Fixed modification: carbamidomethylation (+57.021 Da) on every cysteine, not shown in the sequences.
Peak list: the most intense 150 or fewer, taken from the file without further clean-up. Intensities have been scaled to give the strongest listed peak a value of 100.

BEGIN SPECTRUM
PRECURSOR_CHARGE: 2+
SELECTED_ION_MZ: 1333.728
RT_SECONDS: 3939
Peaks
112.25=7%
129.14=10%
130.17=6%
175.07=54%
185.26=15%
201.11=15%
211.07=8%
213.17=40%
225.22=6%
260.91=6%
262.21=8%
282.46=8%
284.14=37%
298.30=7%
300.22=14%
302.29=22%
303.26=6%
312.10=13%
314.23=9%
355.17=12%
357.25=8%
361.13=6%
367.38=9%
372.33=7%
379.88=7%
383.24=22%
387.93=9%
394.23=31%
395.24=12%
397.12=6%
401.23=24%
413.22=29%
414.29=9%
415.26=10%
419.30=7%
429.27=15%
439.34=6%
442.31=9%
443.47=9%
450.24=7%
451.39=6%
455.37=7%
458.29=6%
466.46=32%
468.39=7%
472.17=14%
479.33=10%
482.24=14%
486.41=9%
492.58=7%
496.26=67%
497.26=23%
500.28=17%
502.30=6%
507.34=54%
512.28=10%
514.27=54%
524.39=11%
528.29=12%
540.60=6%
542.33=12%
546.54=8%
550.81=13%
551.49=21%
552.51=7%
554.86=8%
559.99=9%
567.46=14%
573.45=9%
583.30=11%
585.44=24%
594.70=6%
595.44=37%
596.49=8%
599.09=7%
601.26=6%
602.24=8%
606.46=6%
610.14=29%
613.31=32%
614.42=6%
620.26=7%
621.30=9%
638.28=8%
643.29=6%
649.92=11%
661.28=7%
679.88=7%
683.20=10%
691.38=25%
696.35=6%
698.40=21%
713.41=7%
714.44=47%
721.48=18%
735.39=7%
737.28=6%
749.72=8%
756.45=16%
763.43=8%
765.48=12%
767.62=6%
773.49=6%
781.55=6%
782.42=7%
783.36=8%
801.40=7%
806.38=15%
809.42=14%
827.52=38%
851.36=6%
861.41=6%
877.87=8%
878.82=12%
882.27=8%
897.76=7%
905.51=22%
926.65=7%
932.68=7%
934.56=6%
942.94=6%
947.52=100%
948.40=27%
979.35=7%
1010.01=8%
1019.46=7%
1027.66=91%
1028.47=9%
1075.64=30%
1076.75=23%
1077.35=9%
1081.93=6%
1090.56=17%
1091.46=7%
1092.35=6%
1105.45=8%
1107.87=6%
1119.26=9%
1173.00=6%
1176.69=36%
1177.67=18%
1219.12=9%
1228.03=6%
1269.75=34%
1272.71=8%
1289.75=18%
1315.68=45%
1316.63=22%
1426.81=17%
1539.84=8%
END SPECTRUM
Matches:
  VIAETVPSQTTLHLTQPEAVTFKR | firm
Formula: C119H196N32O37
Monoisotopic mass: 2665.4439 Da
Intensity explained: 35%
Cleavages seen: 14 of 23
Precursor neutral mass: 2665.441 Da
Order not fixed by the main ion series: V1-I2, P7-T11, P17-E18, A19-T21, F22-K23
Annotation: [(175.07, "y1"), (213.17, "b2"), (284.14, "b3"), (413.22, "b4"), (414.29, "b4 13C"), (450.24, "y3"), (496.26, "b5-H2O"), (497.26, "b5-H2O 13C"), (514.27, "b5"), (585.44, "a6"), (613.31, "b6"), (614.42, "b6 13C"), (721.48, "y6"), (947.52, "y8"), (948.40, "y8 13C"), (1027.66, "y18++"), (1075.64, "y9"), (1076.75, "y9 13C"), (1077.35, "y19++"), (1176.69, "y10"), (1177.67, "y10 13C"), (1272.71, "y11-NH3"), (1289.75, "y11"), (1426.81, "y12"), (1539.84, "y13")]

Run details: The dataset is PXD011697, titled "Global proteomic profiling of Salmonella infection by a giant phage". Sample source (organism): Salmonella phage SPN3US. Protease for the digest: trypsin. The spectra were recorded on Orbitrap Fusion Lumos. Fragment tolerance: 0.5 m/z.